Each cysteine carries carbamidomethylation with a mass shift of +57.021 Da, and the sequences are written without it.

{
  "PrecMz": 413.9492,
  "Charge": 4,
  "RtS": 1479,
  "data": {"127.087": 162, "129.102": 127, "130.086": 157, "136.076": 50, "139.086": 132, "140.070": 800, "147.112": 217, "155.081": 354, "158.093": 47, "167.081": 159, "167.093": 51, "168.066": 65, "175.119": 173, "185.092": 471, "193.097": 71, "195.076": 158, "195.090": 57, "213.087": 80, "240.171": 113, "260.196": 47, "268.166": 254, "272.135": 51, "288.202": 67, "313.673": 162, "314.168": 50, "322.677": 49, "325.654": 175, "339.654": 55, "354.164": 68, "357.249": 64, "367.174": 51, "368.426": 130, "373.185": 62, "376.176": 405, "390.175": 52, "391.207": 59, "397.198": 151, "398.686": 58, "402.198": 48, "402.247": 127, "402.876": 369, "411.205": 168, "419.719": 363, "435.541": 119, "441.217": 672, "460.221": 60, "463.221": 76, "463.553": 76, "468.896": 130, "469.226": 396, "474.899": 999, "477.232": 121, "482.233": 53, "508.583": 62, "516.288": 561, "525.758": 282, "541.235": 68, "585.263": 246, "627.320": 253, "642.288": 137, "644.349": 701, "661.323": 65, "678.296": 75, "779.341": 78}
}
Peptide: ETTDRPDGHQNNLR (0.99)
PTMs: none; Calculated monoisotopic mass: 1651.7663 Da; Matched intensity: 49%; Protein: Importin subunit beta-1 (KPNB1, Q14974); Residues: 512-525; Species: Homo sapiens; Precursor neutral mass: 1651.768 Da; Residues the ladder does not order: none
Assigned peaks:
175.119	y(1)
288.202	y(2)
402.247	y(3)
516.288	y(4)
644.349	y(5)
322.677	y(5)^2
391.207	y(6)^2
419.719	y(7)^2
477.232	y(8)^2
525.758	y(9)^2
402.876	y(10)^3
661.323	y(11)^2
441.217	y(11)^3
474.899	y(12)^3
508.583	y(13)^3
158.093	y(1)-NH3
627.320	y(5)-NH3
314.168	y(5)-NH3^2
411.205	y(7)-NH3^2
213.087	b(2)-H2O
585.263	b(5)-H2O
167.093	int(GH-CO)
195.090	int(GH)
272.135	int(DR)
373.185	int(TDR)

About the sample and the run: Sample: Homo sapiens. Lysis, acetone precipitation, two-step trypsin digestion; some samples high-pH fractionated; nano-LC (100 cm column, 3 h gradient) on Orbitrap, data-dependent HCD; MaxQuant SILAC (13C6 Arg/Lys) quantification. Recorded for this sample: strain: HCA2-hTert; material: primary fibroblasts; genotype: ATG7 knockout; treatment: heavy SILAC labeling (13C6 Arg, 13C6 Lys); time: 6 days of labeling; medium: SILAC MEM with 15% dialyzed FBS; setting: confluent quiescent culture. Tandem mass spectra were obtained by HCD.